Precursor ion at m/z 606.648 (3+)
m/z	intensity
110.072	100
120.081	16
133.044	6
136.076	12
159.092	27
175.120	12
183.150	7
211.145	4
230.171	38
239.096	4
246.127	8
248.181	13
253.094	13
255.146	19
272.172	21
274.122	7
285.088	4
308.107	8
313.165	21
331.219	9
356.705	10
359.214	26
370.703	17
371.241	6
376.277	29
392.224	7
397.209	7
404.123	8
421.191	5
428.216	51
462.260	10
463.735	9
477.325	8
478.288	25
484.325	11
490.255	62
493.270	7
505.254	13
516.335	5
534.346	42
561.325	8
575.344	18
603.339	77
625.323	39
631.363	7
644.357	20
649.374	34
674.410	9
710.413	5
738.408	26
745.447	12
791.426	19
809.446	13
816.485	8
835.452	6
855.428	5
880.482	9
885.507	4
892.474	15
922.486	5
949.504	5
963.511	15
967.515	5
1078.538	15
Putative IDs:
* (+229.16)-EMLHN(+0.98)ATFC(+57.02)LVPR | 0.99
Modifications: a TMT 6/10/11-plex tag on the N-terminus, deamidation on N5 and carbamidomethylation on C9; Chemical formula: C77[13C]4H129N20[15N]O22S2; Calculated monoisotopic mass: 1816.9167 Da; Matched intensity: 60%; Protein: Exostosin-1 (Ext1, P97464)
Peak assignments:
immonium H 110.072
b3 603.339
b2 490.255
b5++ 428.216
whole tag 230.171
b1 359.214
y2 272.172
y5 644.357
y2-NH3 255.146
y6 791.426
a3 575.344
b4++ 370.703
immonium F 120.081
y7 892.474
y8 963.511
y9 1078.538
b7-H2O++ 505.254
int. HN(+0.98) 253.094
y1 175.120
y4 484.325
a2 462.260
b6++ 463.735
a1 331.219
int. C(+57.02)L-CO 246.127
int. FC(+57.02) 308.107
int. C(+57.02)L 274.122
y3 371.241
immonium C(cam) 133.044
int. FC(+57.02)L 421.191
b5 855.428

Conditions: The biological source of the sample is Mus musculus. Conditions of this sample: strain: C57BL/6J; material: pancreatic islets.